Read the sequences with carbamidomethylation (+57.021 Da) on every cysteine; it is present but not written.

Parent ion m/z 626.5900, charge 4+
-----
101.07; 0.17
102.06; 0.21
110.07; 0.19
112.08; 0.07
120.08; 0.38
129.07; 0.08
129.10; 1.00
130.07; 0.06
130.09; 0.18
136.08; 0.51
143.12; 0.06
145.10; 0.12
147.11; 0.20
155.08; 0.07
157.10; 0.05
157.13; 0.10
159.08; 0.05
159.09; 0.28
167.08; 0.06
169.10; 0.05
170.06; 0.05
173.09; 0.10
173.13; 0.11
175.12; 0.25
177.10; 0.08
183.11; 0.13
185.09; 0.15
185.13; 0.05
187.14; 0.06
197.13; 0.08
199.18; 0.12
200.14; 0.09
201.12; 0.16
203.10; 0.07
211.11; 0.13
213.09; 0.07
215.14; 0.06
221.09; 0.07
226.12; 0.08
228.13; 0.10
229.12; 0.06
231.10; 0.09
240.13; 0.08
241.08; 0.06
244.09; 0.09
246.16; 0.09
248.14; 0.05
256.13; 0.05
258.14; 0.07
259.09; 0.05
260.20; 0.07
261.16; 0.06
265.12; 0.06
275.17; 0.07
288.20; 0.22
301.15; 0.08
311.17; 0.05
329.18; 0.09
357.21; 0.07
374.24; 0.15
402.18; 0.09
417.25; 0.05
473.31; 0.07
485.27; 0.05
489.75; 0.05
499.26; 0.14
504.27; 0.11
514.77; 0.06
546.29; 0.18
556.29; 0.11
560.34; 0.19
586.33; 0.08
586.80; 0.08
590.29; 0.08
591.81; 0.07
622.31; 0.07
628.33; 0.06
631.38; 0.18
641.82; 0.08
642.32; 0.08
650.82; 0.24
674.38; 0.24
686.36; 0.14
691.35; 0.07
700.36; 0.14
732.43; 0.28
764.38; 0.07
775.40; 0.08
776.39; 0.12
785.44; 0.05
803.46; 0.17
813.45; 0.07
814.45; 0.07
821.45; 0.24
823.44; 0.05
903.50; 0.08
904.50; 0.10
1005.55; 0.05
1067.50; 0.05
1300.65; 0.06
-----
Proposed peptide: KAEKQVETEEAGVVTTATASVNLK
Reliability: 99%
Chemical formula: C106H183N29O40
Intensity explained: 39%
Species: Homo sapiens
Observed mass: 2502.331 Da
Marked peaks: 101.07 [Imm-Q], 102.06 [Imm-E], 129.10 [y1-H2O+], 130.09 [y1-NH3+], 147.11 [y1+], 183.11 [b2-NH3+], 200.14 [b2+], 228.13 [int AGV], 240.13 [int ASV-H2O], 258.14 [int ASV], 260.20 [y2+], 301.15 [int SVN], 311.17 [b3-H2O+], 329.18 [b3+], 357.21 [y3-NH3+], 374.24 [y3+], 473.31 [y4+], 485.27 [int EKQV], 560.34 [y5+], 586.80 [b10++], 622.31 [b11++], 631.38 [y6+], 641.82 [b12-H2O++], 642.32 [b12-NH3++], 650.82 [b12++], 691.35 [b13-H2O++], 700.36 [b13++], 732.43 [y7+], 803.46 [y8+], 813.45 [b7+], 1005.55 [y10+], 1300.65 [b12+]

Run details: The sample was obtained from Homo sapiens. The sample: material: peripheral blood mononuclear cells; treatment: inflammatory stimulation plus dexamethasone; extract: nuclear proteins; method: Q Exactive LC-MS/MS. Protein digestion was performed with trypsin. Which fragmentation method? HCD.